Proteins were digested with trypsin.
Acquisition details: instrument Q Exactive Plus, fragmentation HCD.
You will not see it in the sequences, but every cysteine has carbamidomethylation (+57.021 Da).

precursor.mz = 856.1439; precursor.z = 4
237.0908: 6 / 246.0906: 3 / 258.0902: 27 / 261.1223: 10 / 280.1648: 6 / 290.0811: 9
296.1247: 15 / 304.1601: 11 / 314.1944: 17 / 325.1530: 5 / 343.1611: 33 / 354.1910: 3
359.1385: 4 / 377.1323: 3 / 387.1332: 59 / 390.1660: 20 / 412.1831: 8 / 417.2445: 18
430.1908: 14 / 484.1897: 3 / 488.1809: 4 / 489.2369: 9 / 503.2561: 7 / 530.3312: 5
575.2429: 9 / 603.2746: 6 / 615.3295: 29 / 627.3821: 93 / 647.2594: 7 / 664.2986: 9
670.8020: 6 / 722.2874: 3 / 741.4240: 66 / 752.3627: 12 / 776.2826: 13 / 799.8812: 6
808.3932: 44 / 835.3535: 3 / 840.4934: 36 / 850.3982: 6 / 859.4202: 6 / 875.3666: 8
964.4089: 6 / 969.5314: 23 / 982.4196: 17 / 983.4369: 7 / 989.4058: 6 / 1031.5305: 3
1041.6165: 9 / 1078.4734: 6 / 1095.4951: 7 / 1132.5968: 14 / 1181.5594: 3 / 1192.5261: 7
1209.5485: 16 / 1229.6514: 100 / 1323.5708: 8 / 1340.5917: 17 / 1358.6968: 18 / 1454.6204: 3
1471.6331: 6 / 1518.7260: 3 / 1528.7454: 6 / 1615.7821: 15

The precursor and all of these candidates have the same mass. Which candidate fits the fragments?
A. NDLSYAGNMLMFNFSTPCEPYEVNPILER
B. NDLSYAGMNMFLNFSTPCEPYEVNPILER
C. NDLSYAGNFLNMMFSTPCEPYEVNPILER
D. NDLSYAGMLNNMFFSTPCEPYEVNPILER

Answer: C

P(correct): 0.99
What each peak is: 246.0906 -> int. NM, 258.0902 -> int. PC, 261.1223 -> int. PY, 290.0811 -> int. CE, 304.1601 -> y2, 314.1944 -> y5^2, 325.1530 -> b3-18, 343.1611 -> b3, 359.1385 -> int. TPC, 377.1323 -> int. NMM, 387.1332 -> int. PCE, 390.1660 -> int. EPY, 412.1831 -> b4-18, 417.2445 -> y3, 430.1908 -> b4, 488.1809 -> int. TPCE, 489.2369 -> int. PYEV, 530.3312 -> y4, 575.2429 -> b5-18, 603.2746 -> int. PYEVN, 615.3295 -> y10^2, 627.3821 -> y5, 647.2594 -> b6-17, 664.2986 -> b6, 741.4240 -> y6, 799.8812 -> y13-17^2, 808.3932 -> y13^2, 835.3535 -> b8, 840.4934 -> y7, 850.3982 -> y14-17^2, 964.4089 -> b9-18, 969.5314 -> y8, 982.4196 -> b9, 1078.4734 -> b10-17, 1132.5968 -> y9, 1181.5594 -> a11, 1192.5261 -> b11-17, 1209.5485 -> b11, 1229.6514 -> y10, 1323.5708 -> b12-17, 1340.5917 -> b12, 1358.6968 -> y11, 1454.6204 -> b13-17, 1471.6331 -> b13, 1518.7260 -> y12, 1615.7821 -> y13